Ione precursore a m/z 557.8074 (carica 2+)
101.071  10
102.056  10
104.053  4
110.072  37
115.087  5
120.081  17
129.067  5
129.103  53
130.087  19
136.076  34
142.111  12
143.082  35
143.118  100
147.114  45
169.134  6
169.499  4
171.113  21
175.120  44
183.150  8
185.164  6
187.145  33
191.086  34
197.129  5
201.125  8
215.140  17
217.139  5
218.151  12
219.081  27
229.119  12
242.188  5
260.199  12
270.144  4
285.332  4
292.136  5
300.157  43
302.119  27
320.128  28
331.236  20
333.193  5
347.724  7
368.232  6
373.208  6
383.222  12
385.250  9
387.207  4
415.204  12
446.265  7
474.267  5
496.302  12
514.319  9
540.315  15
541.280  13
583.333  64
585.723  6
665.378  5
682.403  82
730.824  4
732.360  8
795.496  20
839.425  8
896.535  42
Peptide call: SMTIVSIAHR - 99%
Mods: none; Formula: C47H83N15O14S; Theoretical neutral mass: 1113.5965 Da; Matched intensity: 43%; Bond coverage: 6 of 9; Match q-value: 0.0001
Assignments:
104.053	imm(M)
110.072	imm(H)
175.120	y_1
187.145	internal-TI-CO
191.086	a_2
197.129	internal-TI-H2O
201.125	internal-SI
215.140	internal-TI
219.081	b_2
292.136	a_3
302.119	b_3-H2O
320.128	b_3
333.193	y_6-NH3++
415.204	b_4-H2O
496.302	y_4
583.333	y_5
665.378	y_6-NH3
682.403	y_6
896.535	y_8

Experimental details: Organism of origin: Saccharomyces cerevisiae. The protease here was trypsin. For these spectra the fragmentation method was HCD.